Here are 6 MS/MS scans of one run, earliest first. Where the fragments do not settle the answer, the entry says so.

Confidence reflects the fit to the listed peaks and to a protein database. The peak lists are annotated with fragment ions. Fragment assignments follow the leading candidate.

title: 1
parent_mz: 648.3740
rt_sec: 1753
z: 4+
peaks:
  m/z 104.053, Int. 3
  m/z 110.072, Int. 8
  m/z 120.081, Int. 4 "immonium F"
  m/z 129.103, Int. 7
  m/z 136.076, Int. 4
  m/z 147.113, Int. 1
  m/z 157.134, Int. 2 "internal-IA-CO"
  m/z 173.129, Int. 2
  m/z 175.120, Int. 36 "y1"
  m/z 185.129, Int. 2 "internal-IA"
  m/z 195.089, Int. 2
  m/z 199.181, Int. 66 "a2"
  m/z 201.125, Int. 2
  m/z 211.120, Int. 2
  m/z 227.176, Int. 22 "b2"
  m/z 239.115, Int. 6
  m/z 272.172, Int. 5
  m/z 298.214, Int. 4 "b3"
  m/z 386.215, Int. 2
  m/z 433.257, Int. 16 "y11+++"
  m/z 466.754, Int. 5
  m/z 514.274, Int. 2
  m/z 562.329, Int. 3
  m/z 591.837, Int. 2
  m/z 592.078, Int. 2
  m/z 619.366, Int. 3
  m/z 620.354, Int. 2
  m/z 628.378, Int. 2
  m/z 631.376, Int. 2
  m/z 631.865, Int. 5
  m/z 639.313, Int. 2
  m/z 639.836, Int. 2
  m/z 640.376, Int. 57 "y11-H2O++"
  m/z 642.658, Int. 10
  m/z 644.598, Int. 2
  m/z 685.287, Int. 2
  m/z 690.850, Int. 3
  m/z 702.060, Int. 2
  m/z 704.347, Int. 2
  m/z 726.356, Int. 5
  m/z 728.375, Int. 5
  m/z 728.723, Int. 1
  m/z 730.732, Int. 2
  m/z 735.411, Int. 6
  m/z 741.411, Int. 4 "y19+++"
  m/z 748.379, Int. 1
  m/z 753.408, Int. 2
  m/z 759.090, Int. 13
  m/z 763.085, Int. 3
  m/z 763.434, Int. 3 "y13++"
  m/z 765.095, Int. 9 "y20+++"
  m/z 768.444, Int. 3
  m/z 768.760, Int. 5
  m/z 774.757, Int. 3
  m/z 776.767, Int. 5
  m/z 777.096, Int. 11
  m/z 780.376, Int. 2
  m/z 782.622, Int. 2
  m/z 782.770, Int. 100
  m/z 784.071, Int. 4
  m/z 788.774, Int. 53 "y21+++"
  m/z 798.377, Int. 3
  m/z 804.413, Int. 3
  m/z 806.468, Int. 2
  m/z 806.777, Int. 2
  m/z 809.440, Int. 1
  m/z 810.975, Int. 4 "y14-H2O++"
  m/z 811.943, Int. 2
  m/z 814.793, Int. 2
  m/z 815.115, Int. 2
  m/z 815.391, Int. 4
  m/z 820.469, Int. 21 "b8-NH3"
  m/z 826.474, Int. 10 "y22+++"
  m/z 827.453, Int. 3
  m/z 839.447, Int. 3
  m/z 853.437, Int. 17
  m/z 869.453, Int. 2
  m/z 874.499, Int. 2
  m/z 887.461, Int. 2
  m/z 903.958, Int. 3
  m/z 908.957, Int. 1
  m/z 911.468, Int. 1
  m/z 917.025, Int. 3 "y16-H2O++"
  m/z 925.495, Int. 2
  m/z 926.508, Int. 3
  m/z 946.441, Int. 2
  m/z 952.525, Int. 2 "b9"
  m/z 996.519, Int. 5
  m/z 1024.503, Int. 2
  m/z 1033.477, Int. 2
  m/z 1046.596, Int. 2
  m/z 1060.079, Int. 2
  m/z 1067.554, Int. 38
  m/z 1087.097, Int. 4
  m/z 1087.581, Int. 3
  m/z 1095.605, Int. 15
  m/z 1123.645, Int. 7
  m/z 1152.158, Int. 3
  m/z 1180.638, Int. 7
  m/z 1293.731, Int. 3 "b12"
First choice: IIAATNRPDILDPAILRPGRFDR (0.90)
Mods: none; Formula: C115H192N36O32; Monoisotopic mass: 2589.4503 Da; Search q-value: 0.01; Species: Methanococcus maripaludis; Measured neutral mass: 2589.467 Da; Stretches of unproven order: T5-D9, L11-D12, P13-D22

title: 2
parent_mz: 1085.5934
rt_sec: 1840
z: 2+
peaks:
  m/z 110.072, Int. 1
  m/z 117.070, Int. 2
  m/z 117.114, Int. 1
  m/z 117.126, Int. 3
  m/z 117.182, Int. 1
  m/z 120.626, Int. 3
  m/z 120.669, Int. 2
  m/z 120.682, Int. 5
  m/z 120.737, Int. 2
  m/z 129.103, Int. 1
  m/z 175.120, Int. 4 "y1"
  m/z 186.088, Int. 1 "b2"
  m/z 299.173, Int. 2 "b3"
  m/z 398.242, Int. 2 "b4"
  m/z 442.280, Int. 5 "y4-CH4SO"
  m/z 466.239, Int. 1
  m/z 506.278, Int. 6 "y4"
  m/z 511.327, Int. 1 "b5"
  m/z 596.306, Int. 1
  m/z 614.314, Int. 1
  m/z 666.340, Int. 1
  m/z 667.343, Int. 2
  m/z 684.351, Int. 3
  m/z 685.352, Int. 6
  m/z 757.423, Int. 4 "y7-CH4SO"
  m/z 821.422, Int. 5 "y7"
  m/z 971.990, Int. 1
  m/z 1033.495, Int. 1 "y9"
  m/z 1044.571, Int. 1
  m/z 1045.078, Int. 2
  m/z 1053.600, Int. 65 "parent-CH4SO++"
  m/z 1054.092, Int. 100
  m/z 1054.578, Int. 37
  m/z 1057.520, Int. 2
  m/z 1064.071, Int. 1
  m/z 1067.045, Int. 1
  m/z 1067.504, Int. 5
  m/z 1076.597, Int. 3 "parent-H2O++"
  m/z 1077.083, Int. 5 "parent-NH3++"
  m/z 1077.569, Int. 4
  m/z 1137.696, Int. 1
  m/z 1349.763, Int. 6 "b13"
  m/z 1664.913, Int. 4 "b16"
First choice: GQLVILAATNRPDSIDM[+15.9949]ALR (0.90)
Mods: oxidation on M17; Formula: C92H160N28O30S; Monoisotopic mass: 2169.1576 Da; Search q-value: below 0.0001; Species: Methanococcus maripaludis; Measured neutral mass: 2169.172 Da; Stretches of unproven order: G1-Q2, L6-R11, P12-D13, S14-D16, M17-L19

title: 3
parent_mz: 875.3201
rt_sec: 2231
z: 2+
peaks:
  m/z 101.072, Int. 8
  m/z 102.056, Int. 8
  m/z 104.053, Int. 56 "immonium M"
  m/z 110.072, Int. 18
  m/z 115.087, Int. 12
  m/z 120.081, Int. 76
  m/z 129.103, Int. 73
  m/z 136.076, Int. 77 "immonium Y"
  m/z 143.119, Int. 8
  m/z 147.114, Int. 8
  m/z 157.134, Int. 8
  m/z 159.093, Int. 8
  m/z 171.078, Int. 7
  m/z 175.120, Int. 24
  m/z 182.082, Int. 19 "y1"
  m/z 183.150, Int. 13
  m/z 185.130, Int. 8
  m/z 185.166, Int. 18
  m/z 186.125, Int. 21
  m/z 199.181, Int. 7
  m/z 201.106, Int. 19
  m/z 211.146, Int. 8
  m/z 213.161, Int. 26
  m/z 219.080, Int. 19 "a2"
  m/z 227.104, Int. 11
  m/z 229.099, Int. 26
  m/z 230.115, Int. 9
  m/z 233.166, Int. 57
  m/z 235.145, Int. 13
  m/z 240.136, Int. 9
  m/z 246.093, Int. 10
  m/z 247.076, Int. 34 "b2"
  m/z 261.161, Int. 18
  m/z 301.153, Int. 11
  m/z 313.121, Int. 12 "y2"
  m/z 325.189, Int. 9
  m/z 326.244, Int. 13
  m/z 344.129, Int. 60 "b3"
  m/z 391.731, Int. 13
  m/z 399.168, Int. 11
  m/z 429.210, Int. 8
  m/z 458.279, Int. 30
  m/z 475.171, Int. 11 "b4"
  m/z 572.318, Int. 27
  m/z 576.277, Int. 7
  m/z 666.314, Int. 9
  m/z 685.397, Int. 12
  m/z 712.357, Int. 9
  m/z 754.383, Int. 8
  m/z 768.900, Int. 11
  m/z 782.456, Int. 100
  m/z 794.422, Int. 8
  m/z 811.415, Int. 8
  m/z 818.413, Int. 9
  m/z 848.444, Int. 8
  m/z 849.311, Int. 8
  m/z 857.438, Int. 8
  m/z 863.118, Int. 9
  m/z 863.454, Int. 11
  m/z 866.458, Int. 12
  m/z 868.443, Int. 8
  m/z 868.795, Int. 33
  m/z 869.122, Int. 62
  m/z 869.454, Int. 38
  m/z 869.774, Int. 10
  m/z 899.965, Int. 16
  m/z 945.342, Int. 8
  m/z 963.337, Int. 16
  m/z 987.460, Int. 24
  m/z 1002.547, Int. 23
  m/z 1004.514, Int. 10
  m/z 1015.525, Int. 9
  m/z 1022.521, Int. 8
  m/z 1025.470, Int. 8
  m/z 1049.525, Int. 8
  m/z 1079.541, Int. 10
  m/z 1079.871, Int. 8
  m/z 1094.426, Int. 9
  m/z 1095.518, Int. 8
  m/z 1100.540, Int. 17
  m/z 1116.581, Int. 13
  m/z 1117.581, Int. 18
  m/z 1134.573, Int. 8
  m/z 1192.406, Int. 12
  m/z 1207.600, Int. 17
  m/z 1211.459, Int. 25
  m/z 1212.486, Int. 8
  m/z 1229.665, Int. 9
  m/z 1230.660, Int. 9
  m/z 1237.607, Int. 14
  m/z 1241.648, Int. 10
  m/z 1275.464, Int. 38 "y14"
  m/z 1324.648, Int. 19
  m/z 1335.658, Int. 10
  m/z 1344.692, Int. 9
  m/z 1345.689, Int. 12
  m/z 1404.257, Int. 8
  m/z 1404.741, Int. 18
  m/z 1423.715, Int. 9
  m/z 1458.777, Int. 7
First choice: DMPMPGGM[+15.9949]GGMGGMGGMY (0.40) / DMPMPGGMGGMGGM[+15.9949]GGMY (0.25) / DMPMPGGMGGM[+15.9949]GGMGGMY (0.20)
Too few site-determining ions to place the modification firmly.
Species: Nitratidesulfovibrio vulgaris; Measured neutral mass: 1748.626 Da

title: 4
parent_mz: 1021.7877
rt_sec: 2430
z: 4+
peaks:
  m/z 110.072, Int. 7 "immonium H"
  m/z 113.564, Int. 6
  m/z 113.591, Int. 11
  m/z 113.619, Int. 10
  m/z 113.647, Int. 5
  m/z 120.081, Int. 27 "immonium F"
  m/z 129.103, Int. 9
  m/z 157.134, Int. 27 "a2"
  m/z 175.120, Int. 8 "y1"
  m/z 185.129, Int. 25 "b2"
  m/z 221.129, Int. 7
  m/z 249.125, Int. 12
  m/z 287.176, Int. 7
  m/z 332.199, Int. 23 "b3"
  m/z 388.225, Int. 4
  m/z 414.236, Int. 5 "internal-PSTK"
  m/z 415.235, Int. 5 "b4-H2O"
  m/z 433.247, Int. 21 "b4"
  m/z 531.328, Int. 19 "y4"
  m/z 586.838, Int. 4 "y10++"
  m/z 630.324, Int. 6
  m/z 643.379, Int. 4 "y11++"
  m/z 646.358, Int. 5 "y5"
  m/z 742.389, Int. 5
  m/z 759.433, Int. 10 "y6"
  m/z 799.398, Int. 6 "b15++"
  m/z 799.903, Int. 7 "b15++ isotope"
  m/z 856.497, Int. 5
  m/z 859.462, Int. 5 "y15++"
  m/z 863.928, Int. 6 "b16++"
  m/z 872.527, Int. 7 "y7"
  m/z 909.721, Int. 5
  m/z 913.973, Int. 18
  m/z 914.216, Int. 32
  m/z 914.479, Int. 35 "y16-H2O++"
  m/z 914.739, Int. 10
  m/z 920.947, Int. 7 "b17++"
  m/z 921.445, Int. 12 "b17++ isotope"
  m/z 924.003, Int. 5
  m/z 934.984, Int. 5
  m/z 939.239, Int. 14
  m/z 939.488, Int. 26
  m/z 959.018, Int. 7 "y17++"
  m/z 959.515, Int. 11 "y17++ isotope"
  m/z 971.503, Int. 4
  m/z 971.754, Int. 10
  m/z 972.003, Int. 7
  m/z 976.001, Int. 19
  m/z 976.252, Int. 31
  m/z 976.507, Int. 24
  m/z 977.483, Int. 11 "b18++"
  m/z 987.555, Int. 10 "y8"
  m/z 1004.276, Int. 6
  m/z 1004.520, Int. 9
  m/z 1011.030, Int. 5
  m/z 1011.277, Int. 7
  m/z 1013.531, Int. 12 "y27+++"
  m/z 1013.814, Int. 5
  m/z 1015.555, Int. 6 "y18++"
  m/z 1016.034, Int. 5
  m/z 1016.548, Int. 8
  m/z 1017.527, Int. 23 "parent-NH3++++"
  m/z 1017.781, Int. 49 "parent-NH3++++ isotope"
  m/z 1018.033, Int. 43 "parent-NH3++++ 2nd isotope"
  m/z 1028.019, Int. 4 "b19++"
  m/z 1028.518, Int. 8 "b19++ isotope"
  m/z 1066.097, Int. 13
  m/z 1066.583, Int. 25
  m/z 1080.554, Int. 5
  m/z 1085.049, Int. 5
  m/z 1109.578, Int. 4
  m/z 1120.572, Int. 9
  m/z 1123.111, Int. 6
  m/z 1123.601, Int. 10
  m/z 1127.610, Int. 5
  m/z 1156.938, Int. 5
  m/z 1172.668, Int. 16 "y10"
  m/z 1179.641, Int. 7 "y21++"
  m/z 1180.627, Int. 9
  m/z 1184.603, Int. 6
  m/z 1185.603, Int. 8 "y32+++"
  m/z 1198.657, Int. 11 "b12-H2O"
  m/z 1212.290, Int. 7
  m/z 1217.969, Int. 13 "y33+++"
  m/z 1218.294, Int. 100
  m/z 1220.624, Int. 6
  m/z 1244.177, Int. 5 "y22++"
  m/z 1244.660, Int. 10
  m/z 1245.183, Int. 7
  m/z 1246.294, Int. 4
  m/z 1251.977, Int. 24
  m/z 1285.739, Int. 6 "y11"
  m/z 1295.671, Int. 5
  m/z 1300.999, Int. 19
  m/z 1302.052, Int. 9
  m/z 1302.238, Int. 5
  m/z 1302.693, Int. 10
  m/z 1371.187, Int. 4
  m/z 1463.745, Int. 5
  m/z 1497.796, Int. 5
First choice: ALFTPSTKAELGEHDENITLAQAETMLGKDLLDKVER (0.99)
Mods: none; Formula: C177H291N47O61S; Monoisotopic mass: 4083.0834 Da; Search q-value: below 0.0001; Species: Nitratidesulfovibrio vulgaris; Measured neutral mass: 4083.122 Da; Stretches of unproven order: A1-L2, S6-E10, L11-D15, A21-Q22, A23-M26, G28-K29, K34-E36
Likely also present: MLETAGEIADGVLINASNPK (2+, m/z 1022.04): y6 630.324, y8 856.497, y11 1127.610, y15 1497.796

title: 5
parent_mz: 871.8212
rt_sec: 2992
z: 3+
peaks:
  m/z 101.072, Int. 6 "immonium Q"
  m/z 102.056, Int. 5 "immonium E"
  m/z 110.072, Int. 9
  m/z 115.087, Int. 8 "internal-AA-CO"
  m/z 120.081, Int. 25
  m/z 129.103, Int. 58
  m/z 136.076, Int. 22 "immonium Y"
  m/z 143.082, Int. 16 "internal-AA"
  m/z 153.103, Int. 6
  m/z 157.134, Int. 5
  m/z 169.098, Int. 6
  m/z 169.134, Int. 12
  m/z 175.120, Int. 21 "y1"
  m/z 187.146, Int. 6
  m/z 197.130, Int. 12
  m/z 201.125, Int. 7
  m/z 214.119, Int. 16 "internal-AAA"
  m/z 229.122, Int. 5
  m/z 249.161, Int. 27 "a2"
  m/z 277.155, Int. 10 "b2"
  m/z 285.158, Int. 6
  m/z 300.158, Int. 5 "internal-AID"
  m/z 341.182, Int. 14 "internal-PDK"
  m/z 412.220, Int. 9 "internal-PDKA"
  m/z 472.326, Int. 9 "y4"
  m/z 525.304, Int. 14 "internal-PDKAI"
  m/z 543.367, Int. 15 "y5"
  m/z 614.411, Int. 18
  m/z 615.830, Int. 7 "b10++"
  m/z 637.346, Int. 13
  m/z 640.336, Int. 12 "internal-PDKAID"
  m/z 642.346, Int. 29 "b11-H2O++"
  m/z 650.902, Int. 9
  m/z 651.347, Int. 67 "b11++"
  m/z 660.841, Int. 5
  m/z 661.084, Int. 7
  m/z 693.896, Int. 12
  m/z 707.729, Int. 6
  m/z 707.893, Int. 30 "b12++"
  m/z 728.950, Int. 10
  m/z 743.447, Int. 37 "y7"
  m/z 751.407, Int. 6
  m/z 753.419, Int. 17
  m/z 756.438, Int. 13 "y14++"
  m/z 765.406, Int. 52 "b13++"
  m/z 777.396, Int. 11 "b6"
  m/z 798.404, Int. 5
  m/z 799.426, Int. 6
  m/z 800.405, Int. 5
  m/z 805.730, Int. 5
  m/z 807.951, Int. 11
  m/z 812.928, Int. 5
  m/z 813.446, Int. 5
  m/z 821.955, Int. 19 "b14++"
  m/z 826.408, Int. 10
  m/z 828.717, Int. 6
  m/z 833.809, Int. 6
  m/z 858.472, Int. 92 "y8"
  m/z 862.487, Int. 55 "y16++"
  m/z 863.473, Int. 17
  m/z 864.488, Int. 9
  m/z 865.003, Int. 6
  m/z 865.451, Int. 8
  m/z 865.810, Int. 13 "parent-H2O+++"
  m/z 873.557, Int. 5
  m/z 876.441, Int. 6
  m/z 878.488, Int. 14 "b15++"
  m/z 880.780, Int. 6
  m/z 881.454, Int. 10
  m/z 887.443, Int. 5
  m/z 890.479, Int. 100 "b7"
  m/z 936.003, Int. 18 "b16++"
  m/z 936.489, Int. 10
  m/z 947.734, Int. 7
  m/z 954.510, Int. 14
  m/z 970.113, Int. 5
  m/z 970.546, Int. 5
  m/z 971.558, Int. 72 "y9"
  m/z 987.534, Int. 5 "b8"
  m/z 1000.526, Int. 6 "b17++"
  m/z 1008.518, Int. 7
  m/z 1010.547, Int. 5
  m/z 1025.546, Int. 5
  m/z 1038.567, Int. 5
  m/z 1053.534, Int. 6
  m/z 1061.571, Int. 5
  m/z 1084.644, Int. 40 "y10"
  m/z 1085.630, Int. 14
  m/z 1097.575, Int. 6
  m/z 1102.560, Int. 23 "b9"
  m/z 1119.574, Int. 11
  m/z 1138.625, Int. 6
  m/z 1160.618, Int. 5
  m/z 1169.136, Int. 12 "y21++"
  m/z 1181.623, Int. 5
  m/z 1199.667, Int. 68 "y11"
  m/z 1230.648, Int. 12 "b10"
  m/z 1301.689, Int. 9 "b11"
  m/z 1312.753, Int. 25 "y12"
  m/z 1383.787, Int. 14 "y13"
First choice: YITDRQLPDKAIDLIDEAAALIR (0.99)
Mods: none; Formula: C116H193N31O37; Monoisotopic mass: 2612.4174 Da; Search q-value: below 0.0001; Species: Nitratidesulfovibrio vulgaris; Measured neutral mass: 2612.442 Da; Stretches of unproven order: Y1-I2, T3-Q6, A20-I22

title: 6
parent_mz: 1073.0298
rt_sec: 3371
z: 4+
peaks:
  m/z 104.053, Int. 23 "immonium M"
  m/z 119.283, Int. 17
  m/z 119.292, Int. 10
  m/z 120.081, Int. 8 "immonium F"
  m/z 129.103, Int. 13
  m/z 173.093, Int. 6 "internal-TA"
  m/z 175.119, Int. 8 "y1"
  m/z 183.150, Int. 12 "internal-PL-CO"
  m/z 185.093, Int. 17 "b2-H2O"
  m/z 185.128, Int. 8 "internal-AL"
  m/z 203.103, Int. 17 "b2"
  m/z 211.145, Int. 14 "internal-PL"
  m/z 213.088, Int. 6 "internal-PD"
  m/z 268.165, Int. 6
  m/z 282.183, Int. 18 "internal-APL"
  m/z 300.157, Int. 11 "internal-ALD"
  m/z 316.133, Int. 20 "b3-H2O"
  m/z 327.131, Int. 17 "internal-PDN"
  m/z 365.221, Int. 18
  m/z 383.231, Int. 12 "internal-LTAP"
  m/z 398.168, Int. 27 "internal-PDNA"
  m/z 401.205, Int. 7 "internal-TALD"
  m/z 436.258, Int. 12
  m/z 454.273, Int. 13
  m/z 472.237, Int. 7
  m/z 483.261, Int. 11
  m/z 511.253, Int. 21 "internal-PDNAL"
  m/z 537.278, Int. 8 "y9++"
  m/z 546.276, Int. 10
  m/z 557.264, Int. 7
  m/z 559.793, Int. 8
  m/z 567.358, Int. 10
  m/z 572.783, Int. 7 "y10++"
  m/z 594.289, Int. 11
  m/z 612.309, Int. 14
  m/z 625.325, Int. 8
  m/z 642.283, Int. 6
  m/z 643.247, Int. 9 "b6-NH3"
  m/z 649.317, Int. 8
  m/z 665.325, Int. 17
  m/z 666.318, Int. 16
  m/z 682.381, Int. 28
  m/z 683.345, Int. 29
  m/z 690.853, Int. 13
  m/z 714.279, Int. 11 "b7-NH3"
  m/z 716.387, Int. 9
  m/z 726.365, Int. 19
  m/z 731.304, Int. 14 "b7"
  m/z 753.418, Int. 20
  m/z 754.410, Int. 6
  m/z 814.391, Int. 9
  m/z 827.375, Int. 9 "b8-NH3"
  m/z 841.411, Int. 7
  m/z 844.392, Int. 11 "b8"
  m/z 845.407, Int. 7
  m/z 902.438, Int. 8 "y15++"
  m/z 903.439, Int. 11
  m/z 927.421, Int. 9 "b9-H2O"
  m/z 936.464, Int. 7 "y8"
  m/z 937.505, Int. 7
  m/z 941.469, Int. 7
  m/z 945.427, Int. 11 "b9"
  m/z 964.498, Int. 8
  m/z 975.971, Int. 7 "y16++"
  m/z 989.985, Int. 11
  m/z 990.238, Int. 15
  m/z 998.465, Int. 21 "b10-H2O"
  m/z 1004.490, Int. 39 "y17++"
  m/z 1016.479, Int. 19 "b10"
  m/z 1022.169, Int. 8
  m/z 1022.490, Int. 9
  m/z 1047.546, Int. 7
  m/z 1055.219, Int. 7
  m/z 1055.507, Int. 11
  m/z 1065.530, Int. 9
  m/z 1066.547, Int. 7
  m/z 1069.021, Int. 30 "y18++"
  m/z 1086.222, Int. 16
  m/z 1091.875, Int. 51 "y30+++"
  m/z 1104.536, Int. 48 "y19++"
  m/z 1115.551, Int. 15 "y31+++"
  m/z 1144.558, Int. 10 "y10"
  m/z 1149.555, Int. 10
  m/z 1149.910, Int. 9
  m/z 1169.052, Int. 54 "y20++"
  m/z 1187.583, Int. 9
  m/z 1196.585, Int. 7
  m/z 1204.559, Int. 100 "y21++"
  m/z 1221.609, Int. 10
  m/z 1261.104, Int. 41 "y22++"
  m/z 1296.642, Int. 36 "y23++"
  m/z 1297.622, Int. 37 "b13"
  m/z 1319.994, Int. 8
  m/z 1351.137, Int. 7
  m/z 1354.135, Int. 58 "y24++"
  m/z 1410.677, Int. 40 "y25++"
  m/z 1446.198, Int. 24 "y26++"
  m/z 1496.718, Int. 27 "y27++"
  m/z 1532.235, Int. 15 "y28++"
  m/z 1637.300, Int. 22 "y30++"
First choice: TTMPDNALTAPLATALDALAEAEGFTWTRDAHGNAYGWLR (0.99)
Mods: none; Formula: C190H286N52O60S; Monoisotopic mass: 4288.0648 Da; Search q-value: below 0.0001; Species: Nitratidesulfovibrio vulgaris; Measured neutral mass: 4288.090 Da; Stretches of unproven order: M3-A7, P11-L12, T26-D30, G33-L39

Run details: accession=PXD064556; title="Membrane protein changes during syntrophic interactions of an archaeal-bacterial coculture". Organisms in this study: Nitratidesulfovibrio vulgaris str. Hildenborough and Methanococcus maripaludis S2. Experimental condition: material: whole cells; medium: CCMA medium, anaerobic, 37 °C; time: stationary phase. The digest was prepared with trypsin. How were the spectra acquired? On Orbitrap Exploris 480, using HCD.